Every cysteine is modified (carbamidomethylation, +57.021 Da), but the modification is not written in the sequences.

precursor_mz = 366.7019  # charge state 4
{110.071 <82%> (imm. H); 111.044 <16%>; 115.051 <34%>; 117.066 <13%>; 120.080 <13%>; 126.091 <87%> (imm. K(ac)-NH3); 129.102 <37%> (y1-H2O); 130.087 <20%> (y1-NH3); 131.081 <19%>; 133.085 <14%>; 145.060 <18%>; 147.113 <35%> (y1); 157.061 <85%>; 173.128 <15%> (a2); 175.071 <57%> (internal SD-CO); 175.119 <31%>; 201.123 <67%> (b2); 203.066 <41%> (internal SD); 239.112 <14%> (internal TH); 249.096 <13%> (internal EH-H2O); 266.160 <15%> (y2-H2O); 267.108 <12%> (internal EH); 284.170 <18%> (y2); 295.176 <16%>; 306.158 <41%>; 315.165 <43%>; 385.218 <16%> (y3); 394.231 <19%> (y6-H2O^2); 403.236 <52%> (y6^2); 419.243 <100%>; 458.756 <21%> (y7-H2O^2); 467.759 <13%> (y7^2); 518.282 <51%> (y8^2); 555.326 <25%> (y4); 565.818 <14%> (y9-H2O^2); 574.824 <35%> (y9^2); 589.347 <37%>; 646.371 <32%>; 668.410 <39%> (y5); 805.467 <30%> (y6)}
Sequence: ISDLTEHLK(+42.01)THK
P(correct): 0.99
PTMs: acetylation on K9 | Formula: C64H106N18O21 | Calculated monoisotopic mass: 1462.7780 Da | Share of listed intensity explained: 62% | From protein: Small ribosomal subunit protein uS15 (rpsO, O86655) | Protein positions: 36-47 | Taxon: Streptomyces coelicolor | Stretches of unproven order: I1-S2

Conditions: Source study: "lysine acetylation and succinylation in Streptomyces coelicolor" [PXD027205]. Taxon: Streptomyces coelicolor. Recorded for this sample: strain: M145; material: mycelium cells; medium: TSB with 50 mM glucose; time: log phase, 2 days. The sample was digested using trypsin. Fragmentation by HCD; spectra measured on Q Exactive HF-X.